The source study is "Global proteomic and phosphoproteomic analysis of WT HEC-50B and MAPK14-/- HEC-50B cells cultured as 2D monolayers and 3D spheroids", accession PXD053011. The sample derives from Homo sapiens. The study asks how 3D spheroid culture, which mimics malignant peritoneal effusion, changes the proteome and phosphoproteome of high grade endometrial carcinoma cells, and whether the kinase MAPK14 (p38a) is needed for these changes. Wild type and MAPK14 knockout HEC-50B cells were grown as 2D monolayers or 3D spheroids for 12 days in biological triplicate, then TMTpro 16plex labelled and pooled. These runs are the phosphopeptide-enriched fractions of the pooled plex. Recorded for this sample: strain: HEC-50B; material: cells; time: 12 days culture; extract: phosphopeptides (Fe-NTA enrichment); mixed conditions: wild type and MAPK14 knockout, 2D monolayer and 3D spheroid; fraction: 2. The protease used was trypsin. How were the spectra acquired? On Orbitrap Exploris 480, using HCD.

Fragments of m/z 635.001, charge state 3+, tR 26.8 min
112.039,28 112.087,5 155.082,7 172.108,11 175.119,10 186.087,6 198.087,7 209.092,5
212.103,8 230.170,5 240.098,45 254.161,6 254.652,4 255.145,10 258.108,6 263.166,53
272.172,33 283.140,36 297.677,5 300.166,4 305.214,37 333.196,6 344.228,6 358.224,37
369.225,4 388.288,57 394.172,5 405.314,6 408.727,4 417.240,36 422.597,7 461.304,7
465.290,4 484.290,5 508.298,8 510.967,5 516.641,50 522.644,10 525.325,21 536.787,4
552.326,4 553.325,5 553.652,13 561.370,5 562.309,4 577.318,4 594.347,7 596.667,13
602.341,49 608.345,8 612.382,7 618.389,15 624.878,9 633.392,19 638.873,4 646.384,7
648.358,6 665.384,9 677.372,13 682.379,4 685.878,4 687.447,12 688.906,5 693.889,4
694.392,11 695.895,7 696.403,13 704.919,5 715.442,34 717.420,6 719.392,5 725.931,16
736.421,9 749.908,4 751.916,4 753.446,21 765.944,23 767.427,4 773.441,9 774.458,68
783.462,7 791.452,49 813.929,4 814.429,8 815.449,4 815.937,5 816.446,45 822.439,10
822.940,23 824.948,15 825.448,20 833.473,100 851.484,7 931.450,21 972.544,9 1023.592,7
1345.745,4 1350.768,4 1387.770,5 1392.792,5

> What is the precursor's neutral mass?
Result 1901.981 Da; calc: (m/z − 1.00728) × 3.

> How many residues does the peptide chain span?
The peptide has 14 residues.

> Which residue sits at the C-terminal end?
Arginine, written R.

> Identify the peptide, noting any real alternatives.
[Acetyl]-SQPGQK[TMTpro]PAAS[Phospho]PRPR
Confidence: very strong
Next best: none

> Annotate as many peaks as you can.
112.087  imm. R-NH3
155.082  int PG
175.119  y1
186.087  int GQ
240.098  b2-H2O
254.161  y2-H2O
254.652  y4-NH3^2
255.145  y2-NH3
258.108  b2
263.166  y4^2
272.172  y2
283.140  int QPG
297.677  y5-H3PO4^2
305.214  whole tag
333.196  y6-H3PO4^2
394.172  b4-H2O
417.240  y8-H3PO4^2
508.298  y4-NH3
525.325  y4
561.370  int QK[TMTpro]
562.309  b8-NH3^2
594.347  y5-H3PO4
602.341  precursor-H3PO4^3
618.389  int GQK[TMTpro]
633.392  y9-H3PO4^2
665.384  y6-H3PO4
682.379  y9^2
715.442  int PGQK[TMTpro]
725.931  y11-H3PO4^2
736.421  y7-H3PO4
767.427  b12-H3PO4^2
774.458  y12-H3PO4^2
833.473  y8-H3PO4
931.450  y8
972.544  b6
1345.745  y9-H2O

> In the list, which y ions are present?
y1, y2, y4, y8 and y9.

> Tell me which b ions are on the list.
b2 and b6.

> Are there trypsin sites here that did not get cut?
The peptide contains none.